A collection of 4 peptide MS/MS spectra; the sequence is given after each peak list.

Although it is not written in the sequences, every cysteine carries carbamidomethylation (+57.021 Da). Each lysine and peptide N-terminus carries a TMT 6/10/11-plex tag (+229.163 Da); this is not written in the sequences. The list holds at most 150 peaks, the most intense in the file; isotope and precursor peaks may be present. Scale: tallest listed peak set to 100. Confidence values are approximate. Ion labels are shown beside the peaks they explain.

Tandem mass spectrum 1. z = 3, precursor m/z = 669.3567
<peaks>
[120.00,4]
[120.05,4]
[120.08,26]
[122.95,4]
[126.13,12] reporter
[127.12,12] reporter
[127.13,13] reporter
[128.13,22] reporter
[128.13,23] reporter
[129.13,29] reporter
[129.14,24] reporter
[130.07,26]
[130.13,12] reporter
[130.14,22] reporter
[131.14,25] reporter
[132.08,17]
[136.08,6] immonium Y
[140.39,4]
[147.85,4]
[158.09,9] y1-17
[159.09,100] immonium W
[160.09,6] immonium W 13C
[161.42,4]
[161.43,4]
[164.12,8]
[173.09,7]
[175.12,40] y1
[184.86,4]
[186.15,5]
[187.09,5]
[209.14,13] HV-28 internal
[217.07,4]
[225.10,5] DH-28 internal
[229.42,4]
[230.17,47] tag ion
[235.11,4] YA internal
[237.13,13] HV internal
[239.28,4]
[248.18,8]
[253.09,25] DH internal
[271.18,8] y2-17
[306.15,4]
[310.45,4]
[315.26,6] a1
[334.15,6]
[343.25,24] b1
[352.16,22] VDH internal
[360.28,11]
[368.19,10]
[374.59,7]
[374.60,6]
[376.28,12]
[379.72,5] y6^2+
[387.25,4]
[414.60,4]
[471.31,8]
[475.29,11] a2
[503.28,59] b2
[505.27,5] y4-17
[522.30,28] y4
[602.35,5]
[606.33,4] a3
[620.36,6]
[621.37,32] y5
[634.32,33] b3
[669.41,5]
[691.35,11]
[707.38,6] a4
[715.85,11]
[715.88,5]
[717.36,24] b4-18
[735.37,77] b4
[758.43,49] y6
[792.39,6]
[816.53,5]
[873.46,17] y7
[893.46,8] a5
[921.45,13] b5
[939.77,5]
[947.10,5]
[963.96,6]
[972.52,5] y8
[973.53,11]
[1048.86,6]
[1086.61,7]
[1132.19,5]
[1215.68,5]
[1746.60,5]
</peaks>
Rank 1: LCMTWLVDHVYAIR (confident)
PTMs: only the fixed ones | Theoretical neutral mass: 2005.0480 Da | Residues whose order the peaks leave open: Y11-I13

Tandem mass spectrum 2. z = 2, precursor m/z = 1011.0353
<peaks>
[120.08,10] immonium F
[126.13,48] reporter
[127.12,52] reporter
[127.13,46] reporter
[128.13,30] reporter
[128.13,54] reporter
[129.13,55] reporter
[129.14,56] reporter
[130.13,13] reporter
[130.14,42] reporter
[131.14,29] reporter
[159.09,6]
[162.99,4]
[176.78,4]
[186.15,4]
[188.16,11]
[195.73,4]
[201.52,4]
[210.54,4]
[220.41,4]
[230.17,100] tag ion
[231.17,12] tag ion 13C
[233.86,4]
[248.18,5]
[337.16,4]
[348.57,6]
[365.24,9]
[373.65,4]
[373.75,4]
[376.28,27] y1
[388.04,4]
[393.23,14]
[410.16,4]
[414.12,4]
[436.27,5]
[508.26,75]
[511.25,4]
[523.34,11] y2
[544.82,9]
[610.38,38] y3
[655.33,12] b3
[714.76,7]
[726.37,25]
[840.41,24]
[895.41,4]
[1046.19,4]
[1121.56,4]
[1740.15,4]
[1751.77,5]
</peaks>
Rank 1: FDYITGNEIESFK (fairly confident)
PTMs: only the fixed ones | Theoretical neutral mass: 2020.0559 Da | Residues whose order the peaks leave open: F1-Y3, I4-E10

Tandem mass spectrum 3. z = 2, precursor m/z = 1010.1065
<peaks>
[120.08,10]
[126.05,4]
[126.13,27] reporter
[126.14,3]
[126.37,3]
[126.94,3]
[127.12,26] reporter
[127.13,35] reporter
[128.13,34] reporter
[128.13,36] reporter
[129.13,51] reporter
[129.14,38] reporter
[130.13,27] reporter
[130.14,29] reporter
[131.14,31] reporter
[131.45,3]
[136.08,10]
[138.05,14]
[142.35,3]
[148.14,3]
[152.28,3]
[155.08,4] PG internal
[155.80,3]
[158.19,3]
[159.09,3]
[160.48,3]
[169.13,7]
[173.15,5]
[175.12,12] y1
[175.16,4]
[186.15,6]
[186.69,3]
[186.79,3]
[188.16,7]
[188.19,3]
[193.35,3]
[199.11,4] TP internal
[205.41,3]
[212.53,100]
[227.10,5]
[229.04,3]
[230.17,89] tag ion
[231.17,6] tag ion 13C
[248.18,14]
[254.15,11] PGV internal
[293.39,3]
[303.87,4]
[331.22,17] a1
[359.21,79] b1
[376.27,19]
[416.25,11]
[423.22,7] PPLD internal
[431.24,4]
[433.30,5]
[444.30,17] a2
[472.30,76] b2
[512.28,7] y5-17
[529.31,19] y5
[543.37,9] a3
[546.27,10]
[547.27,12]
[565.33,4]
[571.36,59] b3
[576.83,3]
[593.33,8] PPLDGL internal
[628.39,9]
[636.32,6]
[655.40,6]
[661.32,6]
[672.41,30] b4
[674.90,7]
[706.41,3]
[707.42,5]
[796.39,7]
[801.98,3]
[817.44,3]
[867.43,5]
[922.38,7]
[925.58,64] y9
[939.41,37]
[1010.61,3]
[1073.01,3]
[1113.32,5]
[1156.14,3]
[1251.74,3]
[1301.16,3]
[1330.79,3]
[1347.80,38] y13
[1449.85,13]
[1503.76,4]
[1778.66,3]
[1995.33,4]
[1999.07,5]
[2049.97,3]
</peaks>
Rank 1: ELVTPPLDGLILPGVTR (fairly confident)
PTMs: only the fixed ones | Theoretical neutral mass: 2018.1979 Da | Residues whose order the peaks leave open: P5-D8, G9-L12, P13-T16

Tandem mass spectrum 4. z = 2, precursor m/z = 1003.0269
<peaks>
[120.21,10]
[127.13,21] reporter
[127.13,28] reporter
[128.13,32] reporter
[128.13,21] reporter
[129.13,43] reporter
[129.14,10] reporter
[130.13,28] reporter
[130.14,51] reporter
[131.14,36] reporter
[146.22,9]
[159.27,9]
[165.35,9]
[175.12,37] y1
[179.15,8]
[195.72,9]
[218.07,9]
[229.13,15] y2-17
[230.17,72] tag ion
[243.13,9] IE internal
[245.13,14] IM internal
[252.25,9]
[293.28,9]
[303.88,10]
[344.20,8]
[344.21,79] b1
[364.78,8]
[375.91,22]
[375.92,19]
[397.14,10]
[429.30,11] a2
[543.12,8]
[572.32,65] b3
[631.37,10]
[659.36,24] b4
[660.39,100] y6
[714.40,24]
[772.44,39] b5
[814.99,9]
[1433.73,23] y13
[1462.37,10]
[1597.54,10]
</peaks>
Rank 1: NIDSIIEESDGIMIAR (fairly confident)
PTMs: only the fixed ones | Theoretical neutral mass: 2004.0400 Da | Residues whose order the peaks leave open: I2-D3, I6-D10, G11-A15

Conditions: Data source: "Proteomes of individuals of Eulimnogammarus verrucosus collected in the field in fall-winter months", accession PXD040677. Sample details: organism: Eulimnogammarus verrucosus; material: whole body; setting: lake littoral, field collected. Digestion: trypsin. Instrument for these spectra: Q Exactive HF. Peaks come from MaxQuant's processed lists, in which most multiply charged fragments are given as 1+.